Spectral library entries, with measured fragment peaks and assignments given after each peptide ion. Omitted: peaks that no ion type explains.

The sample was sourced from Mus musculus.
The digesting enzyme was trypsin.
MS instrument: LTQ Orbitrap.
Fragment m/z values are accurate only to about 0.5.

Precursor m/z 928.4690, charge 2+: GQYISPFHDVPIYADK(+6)
348.99 9 b3
445.43 10 b4-NH3
697.84 39 y12++
712.40 52 y6
754.61 29 y13++
811.61 41 y7
835.72 98 y14++
852.59 11 b15++
900.00 7 y15++
1045.51 18 b9
1126.74 6 b10-H2O
1144.45 100 b10
1210.89 11 y10
1307.70 83 y11
1308.52 6 y11 13C
1326.63 7 a12
1354.93 26 b12
1517.84 6 b13
1588.69 15 b14
1703.81 19 b15
How sure: 0.99

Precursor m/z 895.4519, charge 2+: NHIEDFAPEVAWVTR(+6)
252.24 2 b2
347.32 3 b3-H2O
365.21 7 b3
366.32 2 b3 13C
381.17 5 y3
466.22 2 a4
494.20 7 b4
495.11 2 b4 13C
567.39 8 y4
568.52 2 y4 13C
592.38 7 b5-NH3
609.22 8 b5
610.27 3 b5 13C
638.30 11 y5
639.46 3 y5 13C
728.40 3 a6
737.55 9 y6
739.46 10 b6-NH3
740.42 4 b6-NH3 13C
756.35 19 b6
757.39 5 b6 13C
799.37 4 a7
810.35 18 b7-NH3
811.40 8 b7-NH3 13C
827.32 49 b7
828.43 14 b7 13C
866.42 3 y7
963.59 100 y8
964.66 35 y8 13C
1034.57 42 y9
1035.70 15 y9 13C
1053.53 5 b9
1152.68 5 b10
1153.75 4 b10 13C
1181.69 26 y10
1182.66 13 y10 13C
1223.53 6 b11
1224.61 4 b11 13C
1296.84 12 y11
1297.74 10 y11 13C
1392.58 3 b12-NH3
1393.76 3 b12-NH3 13C
1425.70 29 y12
1426.70 24 y12 13C
1508.79 2 b13
1538.84 16 y13
1540.03 12 y13 13C
How sure: 0.99

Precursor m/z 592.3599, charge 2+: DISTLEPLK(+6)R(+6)
229.11 29 b2
315.34 8 y2
316.24 9 b3
384.36 5 y6++
399.16 17 b4-H2O
478.54 49 y8++
525.34 100 y4
526.44 13 y4 13C
534.70 58 y9++
583.32 11 p-H2O++
654.46 36 y5
655.39 5 y5 13C
756.42 19 b7
767.54 12 y6
768.71 6 y6 13C
868.70 9 y7
955.61 55 y8
956.55 34 y8 13C
How sure: 0.99